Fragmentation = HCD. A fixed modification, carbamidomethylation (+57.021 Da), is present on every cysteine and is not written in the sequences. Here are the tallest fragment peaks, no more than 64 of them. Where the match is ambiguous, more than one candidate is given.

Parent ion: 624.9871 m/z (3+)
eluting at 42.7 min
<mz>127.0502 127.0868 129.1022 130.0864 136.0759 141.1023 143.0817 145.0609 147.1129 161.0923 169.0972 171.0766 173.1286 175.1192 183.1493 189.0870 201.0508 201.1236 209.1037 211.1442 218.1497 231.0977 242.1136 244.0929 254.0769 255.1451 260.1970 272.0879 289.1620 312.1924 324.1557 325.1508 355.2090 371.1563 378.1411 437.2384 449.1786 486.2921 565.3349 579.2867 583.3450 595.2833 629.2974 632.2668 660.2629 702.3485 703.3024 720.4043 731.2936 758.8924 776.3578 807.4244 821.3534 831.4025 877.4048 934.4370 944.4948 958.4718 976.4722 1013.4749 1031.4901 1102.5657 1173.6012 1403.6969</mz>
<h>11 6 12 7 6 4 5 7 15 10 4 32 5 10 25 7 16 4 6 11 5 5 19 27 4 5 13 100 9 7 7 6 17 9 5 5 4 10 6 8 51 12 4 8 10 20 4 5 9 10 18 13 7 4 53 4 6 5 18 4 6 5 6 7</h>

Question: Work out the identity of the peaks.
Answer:
147.1129,y1 +K
260.1970,y2 +I
486.2921,y4 +PE
583.3450,y5 +P
720.4043,y6 +H
944.4948,y8 +HS
1102.5657,y10 +SA
1173.6012,y11 +A
1403.6969,y13 +TE
702.3485,y13++
758.8924,y14++ +L
189.0870,b2 +TS
129.1022,y1-H2O
130.0864,y1-NH3
565.3349,y5-H2O
171.0766,b2-H2O
242.1136,b3-H2O
161.0923,a2
312.1924,int. PLT
324.1557,int. PPE
437.2384,int. PPEI

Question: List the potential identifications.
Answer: TSAPLTEASAHSHPPEIK
Estimated probability: 99%

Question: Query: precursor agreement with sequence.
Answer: Error +0.9 ppm vs. calculated m/z 624.9865.

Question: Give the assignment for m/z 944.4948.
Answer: Ion: y8. m/z: 944.4948. Corresponds to the last 8 residues (HSHPPEIK), charge 1+.

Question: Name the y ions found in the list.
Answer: y1, y2, y4, y5, y6, y8, y10, y11, y13 and y14.